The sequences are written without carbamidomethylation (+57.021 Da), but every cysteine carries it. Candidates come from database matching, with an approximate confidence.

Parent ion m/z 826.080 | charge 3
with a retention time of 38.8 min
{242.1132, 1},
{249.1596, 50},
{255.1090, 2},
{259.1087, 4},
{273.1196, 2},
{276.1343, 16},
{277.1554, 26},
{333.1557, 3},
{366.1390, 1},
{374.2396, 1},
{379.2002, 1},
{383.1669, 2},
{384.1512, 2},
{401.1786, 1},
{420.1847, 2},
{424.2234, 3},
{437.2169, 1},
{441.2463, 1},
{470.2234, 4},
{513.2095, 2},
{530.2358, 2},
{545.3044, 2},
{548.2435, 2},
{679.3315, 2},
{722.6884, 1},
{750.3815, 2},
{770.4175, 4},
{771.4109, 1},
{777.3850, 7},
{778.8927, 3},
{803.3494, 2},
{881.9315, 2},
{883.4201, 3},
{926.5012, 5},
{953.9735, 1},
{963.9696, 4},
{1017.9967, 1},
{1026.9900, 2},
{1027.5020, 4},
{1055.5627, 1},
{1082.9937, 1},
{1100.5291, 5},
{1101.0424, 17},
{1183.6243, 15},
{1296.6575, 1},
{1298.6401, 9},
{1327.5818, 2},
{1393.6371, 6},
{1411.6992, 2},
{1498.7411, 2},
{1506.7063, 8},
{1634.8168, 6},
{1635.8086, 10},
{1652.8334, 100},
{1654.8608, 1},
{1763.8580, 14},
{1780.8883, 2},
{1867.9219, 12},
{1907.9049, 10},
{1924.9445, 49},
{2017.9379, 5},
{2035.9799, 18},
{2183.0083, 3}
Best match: YIFQGSQPGSIDQERPQGNNIK - 0.99
Modifications: none | Theoretical neutral mass: 2475.2142 Da | Intensity explained: 81% | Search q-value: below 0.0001 | Protein match: Cupin type-1 domain-containing protein (SMACR_01555, A0A8S9A0E5) | Residues: 263-284 | Taxon: Sordaria macrospora | Observed mass: 2475.218 Da | Order taken from the database: Y1-I2, P8-G9, S10-I11, P16-Q17, G18-N19, N20-K22
Marked peaks: 374.2396 = y3 +NIK, 545.3044 = y5 +GN, 770.4175 = y7 +PQ, 926.5012 = y8 +R, 1055.5627 = y9 +E, 1183.6243 = y10 +Q, 1298.6401 = y11 +D, 1498.7411 = y13 +SI, 1652.8334 = y15 +PG, 1780.8883 = y16 +Q, 1867.9219 = y17 +S, 1924.9445 = y18 +G, 1026.9900 = y19^2 +Q, 1100.5291 = y20^2 +F, 277.1554 = b2 +YI, 424.2234 = b3 +F, 1634.8168 = y15-18, 1635.8086 = y15-17, 1763.8580 = y16-17, 881.9315 = y16-18^2, 1907.9049 = y18-17, 953.9735 = y18-18^2, 2035.9799 = y19-17, 1017.9967 = y19-18^2, 2183.0083 = y20-17, 249.1596 = a2, 242.1132 = PGS internal, 255.1090 = QGS-18 internal, 273.1196 = QGS internal, 276.1343 = FQ internal, 333.1557 = FQG internal, 401.1786 = QGSQ internal, 420.1847 = FQGS internal, 470.2234 = PGSID internal

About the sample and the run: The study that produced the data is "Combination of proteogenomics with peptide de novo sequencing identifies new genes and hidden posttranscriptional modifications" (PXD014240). Organism(s): Sordaria macrospora. Experimental condition: strain: R19027 (wild type); genotype: wild type; genome: PRJNA391581; material: mycelium; time: 7 days; medium: BMM liquid medium; method: trypsin digestion, pH 8. enzyme=trypsin.